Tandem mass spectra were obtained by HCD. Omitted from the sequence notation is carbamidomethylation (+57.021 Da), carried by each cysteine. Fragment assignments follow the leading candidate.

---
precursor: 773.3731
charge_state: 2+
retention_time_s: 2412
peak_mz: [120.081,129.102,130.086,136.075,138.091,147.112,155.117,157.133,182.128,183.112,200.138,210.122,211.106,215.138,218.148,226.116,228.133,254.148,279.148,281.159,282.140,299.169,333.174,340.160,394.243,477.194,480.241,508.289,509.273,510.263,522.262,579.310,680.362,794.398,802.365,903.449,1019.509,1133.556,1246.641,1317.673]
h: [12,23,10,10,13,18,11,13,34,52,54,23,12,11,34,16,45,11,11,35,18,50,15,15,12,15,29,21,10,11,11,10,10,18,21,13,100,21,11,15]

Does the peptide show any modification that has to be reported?
Yes - cyclisation to pyroglutamate on the N-terminus.

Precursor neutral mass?
1544.732 Da, found by subtracting 1.00728 from the m/z and multiplying the difference by 2.

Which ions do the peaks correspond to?
120.08	imm F
129.10	y1-H2O
130.09	y1-NH3
147.11	y1
183.11	a2
200.14	y2-H2O
211.11	b2
218.15	y2
226.12	internal PQ
254.15	a3
282.14	b3
333.17	y3
340.16	internal NPQ
480.24	y4
510.26	y9++
579.31	y5
680.36	y6
794.40	y7
1019.51	y9
1133.56	y10

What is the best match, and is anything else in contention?
[Gln->pyro-Glu]-QVAMNPQNTVFDAK
Match probability: 90%

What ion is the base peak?
For m/z 1019.509, the assignment is y9: the last 9 residues (PQNTVFDAK), charge 1+.

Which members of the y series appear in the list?
y1, y2, y3, y4, y5, y6, y7, y9 and y10.

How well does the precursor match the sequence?
Compared with the calculated m/z (773.3719), the error amounts to +1.5 ppm.